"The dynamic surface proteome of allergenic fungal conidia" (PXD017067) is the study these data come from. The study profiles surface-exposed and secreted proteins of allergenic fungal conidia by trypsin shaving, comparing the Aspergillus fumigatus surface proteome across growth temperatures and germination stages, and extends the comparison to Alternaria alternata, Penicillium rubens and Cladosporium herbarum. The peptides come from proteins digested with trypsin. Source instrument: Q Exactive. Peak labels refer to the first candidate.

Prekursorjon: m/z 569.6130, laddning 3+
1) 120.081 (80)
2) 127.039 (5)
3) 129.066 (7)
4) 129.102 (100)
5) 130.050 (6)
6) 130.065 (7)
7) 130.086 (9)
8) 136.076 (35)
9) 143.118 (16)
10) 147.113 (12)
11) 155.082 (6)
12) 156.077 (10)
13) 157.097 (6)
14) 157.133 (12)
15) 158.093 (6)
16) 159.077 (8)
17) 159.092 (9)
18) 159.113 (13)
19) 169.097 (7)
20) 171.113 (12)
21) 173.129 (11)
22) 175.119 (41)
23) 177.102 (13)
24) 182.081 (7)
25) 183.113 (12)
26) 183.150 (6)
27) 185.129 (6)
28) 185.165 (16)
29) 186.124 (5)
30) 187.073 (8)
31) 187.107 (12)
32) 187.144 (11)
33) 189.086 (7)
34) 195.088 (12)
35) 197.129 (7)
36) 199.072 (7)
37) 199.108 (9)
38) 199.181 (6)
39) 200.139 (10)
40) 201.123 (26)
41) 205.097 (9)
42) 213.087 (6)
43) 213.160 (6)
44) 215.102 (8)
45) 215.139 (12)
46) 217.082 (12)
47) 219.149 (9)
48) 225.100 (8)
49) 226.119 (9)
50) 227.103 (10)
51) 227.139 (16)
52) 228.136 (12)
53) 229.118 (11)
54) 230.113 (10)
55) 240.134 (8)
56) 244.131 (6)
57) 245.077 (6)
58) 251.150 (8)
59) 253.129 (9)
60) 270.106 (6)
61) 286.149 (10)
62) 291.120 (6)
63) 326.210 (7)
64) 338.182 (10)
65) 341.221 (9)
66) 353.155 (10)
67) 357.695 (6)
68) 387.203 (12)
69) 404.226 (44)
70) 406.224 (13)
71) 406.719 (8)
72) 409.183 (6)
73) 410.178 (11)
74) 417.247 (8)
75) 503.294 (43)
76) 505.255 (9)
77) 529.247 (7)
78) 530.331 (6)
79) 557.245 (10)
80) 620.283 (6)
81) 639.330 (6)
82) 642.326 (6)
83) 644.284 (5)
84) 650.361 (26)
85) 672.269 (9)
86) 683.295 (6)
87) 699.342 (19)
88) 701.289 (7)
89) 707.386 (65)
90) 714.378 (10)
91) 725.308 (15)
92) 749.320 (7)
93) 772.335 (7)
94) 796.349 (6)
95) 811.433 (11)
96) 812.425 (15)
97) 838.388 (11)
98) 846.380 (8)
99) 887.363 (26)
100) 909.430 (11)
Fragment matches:
y1 +R: 175.119
y3 +TQ: 404.226
y4 +V: 503.294
y5 +F: 650.361
y6 +G: 707.386
b3 +NTH: 353.155
b4 +G: 410.178
b5 +F: 557.245
b6 +S: 644.284
b7 +G: 701.289
b8 +A: 772.335
b9 +D: 887.363
b11 2+ +LG: 529.247
y1-NH3: 158.093
y2-NH3: 286.149
y3-NH3: 387.203
b2-NH3: 199.072
b7-H2O: 683.295
internal LGFV: 417.247
immonium F: 120.081
Peptide matches:
  NTHGFSGADLGFVTQR [firm, 99%]
Molecular formula: C74H111N23O24
Calculated mass: 1705.8172 Da
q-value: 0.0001
From protein: AAA ATPase (AA0117_g7251, A0A177DV76)
Measured neutral mass: 1705.817 Da
Termini: one end was not made by the enzyme
Residues the ladder does not order: N1-H3, T14-Q15